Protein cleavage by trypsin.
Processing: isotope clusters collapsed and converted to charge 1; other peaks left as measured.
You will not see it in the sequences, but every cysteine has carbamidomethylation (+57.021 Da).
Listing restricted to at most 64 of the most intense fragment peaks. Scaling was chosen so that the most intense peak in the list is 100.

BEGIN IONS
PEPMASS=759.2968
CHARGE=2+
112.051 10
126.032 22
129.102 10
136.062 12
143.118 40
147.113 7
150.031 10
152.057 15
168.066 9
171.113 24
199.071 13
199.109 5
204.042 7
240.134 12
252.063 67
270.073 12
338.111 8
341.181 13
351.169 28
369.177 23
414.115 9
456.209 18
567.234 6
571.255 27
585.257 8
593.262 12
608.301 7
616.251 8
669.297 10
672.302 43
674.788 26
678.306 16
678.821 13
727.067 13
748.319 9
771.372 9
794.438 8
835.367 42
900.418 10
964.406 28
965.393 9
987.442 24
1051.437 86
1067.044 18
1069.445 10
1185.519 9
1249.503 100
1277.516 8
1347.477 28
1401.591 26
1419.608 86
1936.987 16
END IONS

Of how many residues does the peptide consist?
Residue count: 13.

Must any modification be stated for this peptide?
Yes. On the peptide: phosphorylation on S3 and oxidation on M12.

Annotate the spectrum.
y1 147.113
y3 351.169
y5 571.255
y6 672.302
y7 835.367
y8 964.406
y9 1051.437
y11 1347.477
b2 171.113
b3 338.111
y1-H2O 129.102
y6-CH4SO 608.301
y7-CH4SO 771.372
y9-CH4SO 987.442
y11-H3PO4 1249.503
y12-H3PO4^2+ 674.788
b3-H3PO4 240.134
b4-H3PO4 369.177
b5-H3PO4 456.209
b6-H3PO4 585.257
b7-H3PO4 748.319
b10-H3PO4 1069.445
a2 143.118

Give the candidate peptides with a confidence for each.
AVS[Phospho]ESEYTGYGM[Oxidation]K
Match confidence: 99%

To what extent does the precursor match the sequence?
Error in ppm: -0.2 (calculated m/z 759.2969).